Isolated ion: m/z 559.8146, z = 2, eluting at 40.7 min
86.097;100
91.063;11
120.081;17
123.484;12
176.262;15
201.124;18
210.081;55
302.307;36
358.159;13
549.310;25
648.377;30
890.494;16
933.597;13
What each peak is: 86.097: immonium L/I; 120.081: immonium F; 201.124: a2; 358.159: b3; 549.310: y4; 648.377: y5; 890.494: y7
Leading candidate: IDELVIFNR
P(correct): 99%
Modifications: none
Monoisotopic mass: 1117.6132 Da
Precursor mass error: +1.3 ppm
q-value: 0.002
Order taken from the database: I1-D2, I6-R9

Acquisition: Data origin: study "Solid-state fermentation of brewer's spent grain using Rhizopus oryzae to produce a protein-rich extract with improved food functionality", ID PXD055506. Species in the dataset: Hordeum vulgare and Rhizopus arrhizus. Brewer's spent grain, a brewing side stream, was fermented in solid state with the edible fungus Rhizopus oryzae to make a protein-rich extract for food use. Proteomics characterised the protein composition of raw and fermented spent grain and of protein extracts made from fermented and non-fermented grain, including different fermentation times. Proteins extracted in iST PreOmics Lyse buffer with focused ultrasonication, digested with the iST PreOmics kit; LC-MS/MS on a Q Exactive HF. Recorded for this sample: treatment: solid-state fermentation with Rhizopus oryzae; material: brewer's spent grain. The peptides come from proteins digested with trypsin. Fragmentation was carried out by HCD, with Q Exactive HF as the instrument.